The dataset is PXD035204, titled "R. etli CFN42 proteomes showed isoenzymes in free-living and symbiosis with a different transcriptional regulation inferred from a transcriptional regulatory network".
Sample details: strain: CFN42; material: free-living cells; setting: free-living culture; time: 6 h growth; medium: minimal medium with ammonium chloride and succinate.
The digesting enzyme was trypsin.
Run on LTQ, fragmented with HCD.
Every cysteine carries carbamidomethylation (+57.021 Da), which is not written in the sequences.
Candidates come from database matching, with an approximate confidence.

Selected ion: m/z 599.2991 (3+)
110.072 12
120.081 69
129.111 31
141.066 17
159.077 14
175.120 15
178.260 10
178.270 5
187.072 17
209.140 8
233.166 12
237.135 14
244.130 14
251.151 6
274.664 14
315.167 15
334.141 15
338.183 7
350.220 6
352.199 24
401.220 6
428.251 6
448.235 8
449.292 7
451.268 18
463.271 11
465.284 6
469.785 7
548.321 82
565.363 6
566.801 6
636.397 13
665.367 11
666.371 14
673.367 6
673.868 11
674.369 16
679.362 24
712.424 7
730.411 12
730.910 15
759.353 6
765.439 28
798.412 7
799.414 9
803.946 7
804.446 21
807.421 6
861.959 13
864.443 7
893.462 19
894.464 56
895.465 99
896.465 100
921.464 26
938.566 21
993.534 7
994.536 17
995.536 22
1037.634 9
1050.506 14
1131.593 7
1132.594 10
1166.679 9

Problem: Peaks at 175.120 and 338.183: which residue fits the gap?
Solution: The match is tyrosine (Y): gap 163.063, residue mass 163.063.

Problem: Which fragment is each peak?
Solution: 175.120 [y1] | 338.183 [y2] | 451.268 [y3] | 548.321 [y4] | 274.664 [y4^2] | 679.362 [y5] | 807.421 [y6] | 864.443 [y7] | 921.464 [y8] | 1050.506 [y9] | 244.130 [b3] | 315.167 [b4] | 428.251 [b5] | 334.141 [internal GFE] | 120.081 [immonium F]

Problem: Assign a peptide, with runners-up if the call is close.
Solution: SGVAINGFEGGQMPIYR
Assignment confidence: near certain, 99%

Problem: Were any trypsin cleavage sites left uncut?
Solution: None were missed.

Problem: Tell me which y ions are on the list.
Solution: y1, y2, y3, y4, y5, y6, y7, y8 and y9.